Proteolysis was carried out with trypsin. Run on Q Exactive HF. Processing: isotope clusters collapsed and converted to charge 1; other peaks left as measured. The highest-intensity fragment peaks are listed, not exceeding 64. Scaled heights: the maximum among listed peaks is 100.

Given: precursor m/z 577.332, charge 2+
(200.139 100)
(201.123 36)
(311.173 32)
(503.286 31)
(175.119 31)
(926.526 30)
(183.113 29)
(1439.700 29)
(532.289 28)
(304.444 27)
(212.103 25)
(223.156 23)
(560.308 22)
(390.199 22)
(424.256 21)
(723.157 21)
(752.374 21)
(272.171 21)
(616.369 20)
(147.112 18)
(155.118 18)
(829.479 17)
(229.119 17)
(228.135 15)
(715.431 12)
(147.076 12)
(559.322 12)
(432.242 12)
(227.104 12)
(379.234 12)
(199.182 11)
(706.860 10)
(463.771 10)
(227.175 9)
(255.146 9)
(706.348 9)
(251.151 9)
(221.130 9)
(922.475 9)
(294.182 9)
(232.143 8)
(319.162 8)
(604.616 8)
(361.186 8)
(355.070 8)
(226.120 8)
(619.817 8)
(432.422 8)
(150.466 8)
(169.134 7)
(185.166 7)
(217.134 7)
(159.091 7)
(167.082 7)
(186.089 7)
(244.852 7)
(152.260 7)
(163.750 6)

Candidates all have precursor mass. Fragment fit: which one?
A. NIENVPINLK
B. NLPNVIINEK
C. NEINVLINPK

B
Matched b and y ions stand at 4 for A, 9 for B and 1 for C.

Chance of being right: 99%
Peaks accounted for:
147.11: y1
200.14: a2
228.14: b2
311.17: int PNV
390.20: y3
424.26: int LPNV
463.77: y8++
503.29: y4
616.37: y5
715.43: y6
829.48: y7
926.53: y8